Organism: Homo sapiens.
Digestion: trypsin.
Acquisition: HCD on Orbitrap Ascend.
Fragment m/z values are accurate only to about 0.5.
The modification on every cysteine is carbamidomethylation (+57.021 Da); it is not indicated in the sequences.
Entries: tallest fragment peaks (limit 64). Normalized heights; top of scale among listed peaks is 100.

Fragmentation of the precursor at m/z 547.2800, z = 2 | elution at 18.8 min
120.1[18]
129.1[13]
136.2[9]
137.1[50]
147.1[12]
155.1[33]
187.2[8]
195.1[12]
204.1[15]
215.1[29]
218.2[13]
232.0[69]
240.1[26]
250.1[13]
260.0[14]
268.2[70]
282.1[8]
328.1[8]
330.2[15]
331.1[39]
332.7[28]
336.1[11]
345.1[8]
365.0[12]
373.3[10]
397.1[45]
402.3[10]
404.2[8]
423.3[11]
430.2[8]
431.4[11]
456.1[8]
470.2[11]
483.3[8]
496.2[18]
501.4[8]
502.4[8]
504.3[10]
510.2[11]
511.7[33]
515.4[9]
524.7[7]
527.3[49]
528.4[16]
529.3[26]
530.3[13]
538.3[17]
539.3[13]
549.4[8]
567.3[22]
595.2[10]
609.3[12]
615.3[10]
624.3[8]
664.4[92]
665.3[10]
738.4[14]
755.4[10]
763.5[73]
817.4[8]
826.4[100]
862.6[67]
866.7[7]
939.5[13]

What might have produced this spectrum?
ACVVHGSDLK(+8.01)
P(correct): 0.99

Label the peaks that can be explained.
137.1 is y1-H2O, 155.1 is y1, 204.1 is a2, 232.0 is b2, 268.2 is y2, 331.1 is b3, 332.7 is y6++, 430.2 is b4, 470.2 is y4 or b9++, 511.7 is y9++, 527.3 is y5, 528.4 is y5 isotope, 538.3 is precursor-H2O++, 549.4 is b5-H2O, 567.3 is b5, 624.3 is b6, 664.4 is y6, 665.3 is y6 isotope, 763.5 is y7, 826.4 is b8, 862.6 is y8, 939.5 is b9

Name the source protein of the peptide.
Sodium/potassium-transporting ATPase subunit alpha-1 (ATP1A1, P05023), residues 662 to 671; number of other genes with the same peptide: 1.